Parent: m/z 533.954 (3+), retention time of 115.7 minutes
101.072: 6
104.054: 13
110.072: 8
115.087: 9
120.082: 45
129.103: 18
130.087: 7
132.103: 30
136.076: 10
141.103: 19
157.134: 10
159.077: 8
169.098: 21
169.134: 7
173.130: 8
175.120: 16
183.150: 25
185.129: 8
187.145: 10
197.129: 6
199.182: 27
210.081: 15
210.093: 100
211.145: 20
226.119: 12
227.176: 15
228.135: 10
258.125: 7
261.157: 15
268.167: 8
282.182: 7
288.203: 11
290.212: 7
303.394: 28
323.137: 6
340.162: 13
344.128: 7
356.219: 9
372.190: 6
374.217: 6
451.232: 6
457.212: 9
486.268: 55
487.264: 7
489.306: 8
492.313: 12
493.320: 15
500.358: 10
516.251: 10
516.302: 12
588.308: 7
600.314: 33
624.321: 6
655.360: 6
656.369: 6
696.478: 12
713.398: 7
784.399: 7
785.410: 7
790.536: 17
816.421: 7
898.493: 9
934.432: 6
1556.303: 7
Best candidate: IIEMTLDALNPQNK, probability 0.99
PTMs: none; Formula: C69H118N18O23S; Backbone bonds with an ion: 9 of 13; Source protein: Arginase (Arg, O76895); Location: 242-255; Taxon: Drosophila melanogaster; Order not shown by the fragments: L6-D7, P11-Q12, N13-K14
Labelled peaks: imm. Q at 101.072, imm. M at 104.054, y1-H2O at 129.103, y1-NH3 at 130.087, a2 at 199.182, b2 at 227.176, y2 at 261.157, int NPQ at 340.162, b3 at 356.219, y3-NH3 at 372.190, y4 at 486.268, b4 at 487.264, b5 at 588.308, y5 at 600.314, y6 at 713.398, b7 at 816.421

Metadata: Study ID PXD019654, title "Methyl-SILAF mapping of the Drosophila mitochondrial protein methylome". The sample derives from Drosophila melanogaster. Protein cleavage by trypsin. How were the ions fragmented? By HCD.